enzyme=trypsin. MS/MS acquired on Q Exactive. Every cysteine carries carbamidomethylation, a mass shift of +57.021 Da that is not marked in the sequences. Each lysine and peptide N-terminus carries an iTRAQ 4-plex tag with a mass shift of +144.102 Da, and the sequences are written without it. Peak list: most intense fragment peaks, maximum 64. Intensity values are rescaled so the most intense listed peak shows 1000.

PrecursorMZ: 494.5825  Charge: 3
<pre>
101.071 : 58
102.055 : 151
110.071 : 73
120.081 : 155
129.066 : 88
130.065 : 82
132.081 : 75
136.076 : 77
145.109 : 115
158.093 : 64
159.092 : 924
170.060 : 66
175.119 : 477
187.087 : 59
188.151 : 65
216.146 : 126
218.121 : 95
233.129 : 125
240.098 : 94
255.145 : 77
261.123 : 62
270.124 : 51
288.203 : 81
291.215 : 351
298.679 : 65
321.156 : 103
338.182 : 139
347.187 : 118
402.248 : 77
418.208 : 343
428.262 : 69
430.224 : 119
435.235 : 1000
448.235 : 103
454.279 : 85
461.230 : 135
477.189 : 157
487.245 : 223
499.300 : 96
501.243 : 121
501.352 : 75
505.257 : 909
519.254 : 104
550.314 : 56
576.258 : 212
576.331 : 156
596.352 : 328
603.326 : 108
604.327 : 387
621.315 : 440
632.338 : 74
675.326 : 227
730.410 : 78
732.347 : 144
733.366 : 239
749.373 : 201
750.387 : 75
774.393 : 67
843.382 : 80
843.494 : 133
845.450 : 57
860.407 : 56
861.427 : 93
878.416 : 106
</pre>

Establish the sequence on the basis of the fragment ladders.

Converting the precursor at m/z 494.5825 (3+) to neutral mass gives 1480.726 Da.

y ladder as read from the C-terminus, with water plus a proton (19.018) as the base:
y1 175.119: +156.101 = R
y2 338.182: +163.063 = Y
y3 435.235: +97.053 = P
y4 621.315: +186.080 = W
y5 749.373: +128.058 = Q
y6 878.416: +129.043 = E
The whole peptide (MH+) lies 603.32 above the last y ion, matching a gap that this step does not resolve

The b-ion series, read from the N-terminus, with a start of 1.007 (one proton):
b1 216.146: +215.139 = A with the terminal +144.10
b2 347.187: +131.041 = M
b3 448.235: +101.048 = T
b4 505.257: +57.022 = G
b5 604.327: +99.070 = V
b6 733.366: +129.039 = E
b7 861.427: +128.061 = Q

The peptide comes out as AMTGVEQWPYR, calculated mass 1480.725 Da.

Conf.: 99%
Peak assignments:
101.071 immonium Q
102.055 immonium E
136.076 immonium Y
145.109 whole tag
158.093 y(1)-NH3+
159.092 immonium W
175.119 y(1)+
188.151 a(1)+
216.146 b(1)+
218.121 y(3)++
233.129 internal PY-CO
261.123 internal PY
321.156 y(2)-NH3+
338.182 y(2)+
347.187 b(2)+
418.208 y(3)-NH3+
430.224 b(3)-H2O+
435.235 y(3)+
448.235 b(3)+
487.245 b(4)-H2O+
505.257 b(4)+
576.331 a(5)+
604.327 b(5)+
621.315 y(4)+
732.347 y(5)-NH3+
733.366 b(6)+
749.373 y(5)+
860.407 y(6)-H2O+
861.427 b(7)+
878.416 y(6)+